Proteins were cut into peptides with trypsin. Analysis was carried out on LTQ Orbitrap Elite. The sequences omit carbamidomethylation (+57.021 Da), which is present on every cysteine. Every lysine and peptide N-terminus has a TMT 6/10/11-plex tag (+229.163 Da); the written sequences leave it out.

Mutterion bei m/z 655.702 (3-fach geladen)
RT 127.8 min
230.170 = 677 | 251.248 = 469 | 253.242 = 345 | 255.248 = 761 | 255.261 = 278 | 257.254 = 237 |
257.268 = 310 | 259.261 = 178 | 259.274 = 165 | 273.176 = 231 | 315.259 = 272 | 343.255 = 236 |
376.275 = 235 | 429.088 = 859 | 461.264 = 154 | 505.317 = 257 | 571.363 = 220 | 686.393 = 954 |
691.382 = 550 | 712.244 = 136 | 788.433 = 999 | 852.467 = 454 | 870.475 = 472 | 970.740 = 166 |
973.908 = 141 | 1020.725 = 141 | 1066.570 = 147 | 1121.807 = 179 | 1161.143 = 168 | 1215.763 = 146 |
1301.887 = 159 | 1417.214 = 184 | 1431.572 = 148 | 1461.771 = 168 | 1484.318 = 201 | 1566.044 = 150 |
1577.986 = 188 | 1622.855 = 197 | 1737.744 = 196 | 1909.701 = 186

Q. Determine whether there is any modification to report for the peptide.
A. No modifications to list.

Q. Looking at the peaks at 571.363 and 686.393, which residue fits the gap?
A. Here the gap is 115.030, a match for aspartate (D) with its residue mass of 115.027.

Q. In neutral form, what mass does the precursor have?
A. 1964.084 Da, obtained as 3 × (m/z − 1.00728).

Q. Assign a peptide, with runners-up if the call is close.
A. ILDDPSPPLPGEEK, 99%

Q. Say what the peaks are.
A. 230.170 [cleaved tag]; 315.259 [a_1+]; 343.255 [b_1+]; 376.275 [y_1+]; 505.317 [y_2+]; 571.363 [b_3+]; 686.393 [b_4+]; 691.382 [y_4+]; 788.433 [y_5+]; 852.467 [b_6-H2O+]; 870.475 [b_6+]; 1622.855 [y_13+]